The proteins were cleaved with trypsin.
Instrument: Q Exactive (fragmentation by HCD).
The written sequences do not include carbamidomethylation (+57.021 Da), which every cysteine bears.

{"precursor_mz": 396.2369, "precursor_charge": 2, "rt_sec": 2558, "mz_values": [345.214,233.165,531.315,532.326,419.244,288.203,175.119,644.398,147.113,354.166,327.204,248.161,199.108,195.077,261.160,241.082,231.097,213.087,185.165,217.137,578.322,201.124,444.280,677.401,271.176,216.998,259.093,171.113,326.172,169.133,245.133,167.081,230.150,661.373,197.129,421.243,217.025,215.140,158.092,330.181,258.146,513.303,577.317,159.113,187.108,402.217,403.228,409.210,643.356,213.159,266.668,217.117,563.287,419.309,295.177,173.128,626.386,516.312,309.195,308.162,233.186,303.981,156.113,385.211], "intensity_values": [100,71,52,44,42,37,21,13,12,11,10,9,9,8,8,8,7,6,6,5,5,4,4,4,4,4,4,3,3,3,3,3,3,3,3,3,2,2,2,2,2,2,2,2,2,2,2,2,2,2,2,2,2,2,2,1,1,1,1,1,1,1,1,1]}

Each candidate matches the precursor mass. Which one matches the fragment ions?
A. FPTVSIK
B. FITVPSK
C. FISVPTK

The answer is C, FISVPTK. Matched fragment ions of the b and y series: 3 for A, 4 for B and 7 for C.

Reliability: 99%
Assigned peaks:
* 147.113 = y1
* 159.113 = internal SV-28
* 169.133 = internal VP-28
* 171.113 = internal PT-28
* 173.128 = internal IS-28
* 187.108 = internal SV
* 197.129 = internal VP
* 199.108 = internal PT
* 201.124 = internal IS
* 230.150 = y2-18
* 233.165 = a2
* 248.161 = y2
* 261.160 = b2
* 327.204 = y3-18
* 330.181 = b3-18
* 345.214 = y3
* 385.211 = internal SVPT
* 444.280 = y4
* 513.303 = y5-18
* 531.315 = y5
* 626.386 = y6-18
* 644.398 = y6